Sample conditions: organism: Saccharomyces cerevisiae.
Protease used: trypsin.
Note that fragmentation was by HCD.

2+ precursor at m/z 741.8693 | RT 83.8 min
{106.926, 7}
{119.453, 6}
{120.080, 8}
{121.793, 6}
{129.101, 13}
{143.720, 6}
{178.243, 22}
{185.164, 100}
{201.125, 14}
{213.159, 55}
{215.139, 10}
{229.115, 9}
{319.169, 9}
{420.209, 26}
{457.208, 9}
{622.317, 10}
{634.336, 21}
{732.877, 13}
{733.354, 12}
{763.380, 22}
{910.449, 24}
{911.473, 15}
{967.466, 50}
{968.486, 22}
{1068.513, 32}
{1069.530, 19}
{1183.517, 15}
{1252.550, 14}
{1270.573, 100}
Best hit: VLSDTGFETLTGDK (99%)
Calculated mass: 1481.7250 Da; Explained intensity: 73%; Bonds covered: 7 of 13; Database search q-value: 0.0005; Neutral mass: 1481.724 Da; Cleavage: one end was not made by the enzyme; Residues whose order the peaks leave open: V1-L2, S3-D4, T9-L10, T11-K14
Fragment annotation:
{106.926, 7} unknown
{119.453, 6} unknown
{120.080, 8} immonium F
{121.793, 6} unknown
{129.101, 13} y1-H2O
{143.720, 6} unknown
{178.243, 22} unknown
{185.164, 100} a2
{201.125, 14} unknown
{213.159, 55} b2
{215.139, 10} internal TL
{229.115, 9} unknown
{319.169, 9} unknown
{420.209, 26} y4
{457.208, 9} unknown
{622.317, 10} unknown
{634.336, 21} y6
{732.877, 13} unknown
{733.354, 12} precursor-NH3 2+
{763.380, 22} y7
{910.449, 24} y8
{911.473, 15} unknown
{967.466, 50} y9
{968.486, 22} unknown
{1068.513, 32} y10
{1069.530, 19} unknown
{1183.517, 15} unknown
{1252.550, 14} y12-H2O
{1270.573, 100} y12